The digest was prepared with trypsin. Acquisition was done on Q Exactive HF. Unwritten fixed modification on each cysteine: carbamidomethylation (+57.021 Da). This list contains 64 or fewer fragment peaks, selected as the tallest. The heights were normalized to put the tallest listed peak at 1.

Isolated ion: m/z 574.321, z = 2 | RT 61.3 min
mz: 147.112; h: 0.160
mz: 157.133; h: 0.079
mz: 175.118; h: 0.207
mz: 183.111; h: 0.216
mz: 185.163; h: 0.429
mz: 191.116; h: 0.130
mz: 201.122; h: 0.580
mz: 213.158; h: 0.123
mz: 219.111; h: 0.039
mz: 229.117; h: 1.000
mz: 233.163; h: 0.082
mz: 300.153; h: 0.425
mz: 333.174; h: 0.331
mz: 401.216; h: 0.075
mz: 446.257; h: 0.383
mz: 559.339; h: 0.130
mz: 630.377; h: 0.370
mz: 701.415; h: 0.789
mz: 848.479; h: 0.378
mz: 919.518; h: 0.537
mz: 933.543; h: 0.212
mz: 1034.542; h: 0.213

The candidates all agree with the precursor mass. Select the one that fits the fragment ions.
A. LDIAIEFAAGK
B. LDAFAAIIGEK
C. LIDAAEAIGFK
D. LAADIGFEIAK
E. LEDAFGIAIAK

LDAFAAIIGEK, labeled B. b and y ions matched: 4 for A, 11 for B, 2 for C, 2 for D and 2 for E.

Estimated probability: 0.99
Fragment assignments: 229.117 b2, 701.415 y7, 201.122 a2, 919.518 y9, 300.153 b3, 446.257 y4, 848.479 y8, 630.377 y6, 333.174 y3, 1034.542 y10, 147.112 y1, 559.339 y5, 191.116 internal AF-28, 219.111 internal AF